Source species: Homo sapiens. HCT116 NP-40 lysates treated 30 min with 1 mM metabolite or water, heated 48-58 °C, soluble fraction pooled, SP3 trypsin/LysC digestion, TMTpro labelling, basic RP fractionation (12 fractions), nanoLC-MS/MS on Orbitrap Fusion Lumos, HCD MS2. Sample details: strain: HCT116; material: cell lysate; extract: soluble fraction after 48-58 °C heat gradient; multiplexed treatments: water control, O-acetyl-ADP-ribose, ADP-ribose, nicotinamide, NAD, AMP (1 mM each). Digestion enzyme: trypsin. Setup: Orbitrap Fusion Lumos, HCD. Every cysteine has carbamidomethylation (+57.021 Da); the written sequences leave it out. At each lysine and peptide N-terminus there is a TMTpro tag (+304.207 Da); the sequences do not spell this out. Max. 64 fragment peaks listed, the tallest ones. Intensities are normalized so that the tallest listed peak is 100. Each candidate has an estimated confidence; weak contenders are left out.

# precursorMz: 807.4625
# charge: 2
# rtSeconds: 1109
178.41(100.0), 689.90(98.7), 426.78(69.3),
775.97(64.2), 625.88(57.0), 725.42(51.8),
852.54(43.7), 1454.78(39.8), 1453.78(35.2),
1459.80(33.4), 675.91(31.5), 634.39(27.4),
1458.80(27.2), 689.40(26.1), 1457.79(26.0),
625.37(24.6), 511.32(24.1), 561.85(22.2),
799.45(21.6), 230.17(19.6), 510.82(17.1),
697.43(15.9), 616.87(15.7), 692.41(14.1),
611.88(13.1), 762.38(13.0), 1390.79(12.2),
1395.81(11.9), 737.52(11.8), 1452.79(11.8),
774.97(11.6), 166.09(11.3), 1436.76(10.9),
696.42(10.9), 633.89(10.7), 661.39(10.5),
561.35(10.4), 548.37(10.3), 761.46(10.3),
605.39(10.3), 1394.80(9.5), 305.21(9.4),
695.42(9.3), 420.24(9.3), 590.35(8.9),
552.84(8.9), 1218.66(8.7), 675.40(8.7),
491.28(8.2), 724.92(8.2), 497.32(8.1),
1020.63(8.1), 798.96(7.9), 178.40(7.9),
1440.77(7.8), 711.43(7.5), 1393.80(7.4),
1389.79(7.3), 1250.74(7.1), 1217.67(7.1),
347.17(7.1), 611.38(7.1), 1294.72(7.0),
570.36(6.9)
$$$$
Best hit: KDPATQQAF, 0.99
Modified residues: only the fixed ones
Elemental formula: C60[13C]14H118N14[15N]4O21
Calculated monoisotopic mass: 1612.9070 Da
Precursor mass error: +2.1 ppm
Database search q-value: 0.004
Protein's organism: Homo sapiens
Order taken from the database: P3-A4
Peaks accounted for:
166.09: y1
305.21: intact tag
347.17: y3-H2O
510.82: b4 2+
561.35: b5 2+
625.37: b6 2+
689.40: b7 2+
724.92: b8 2+
737.52: b1
762.38: y7
852.54: b2
1020.63: b4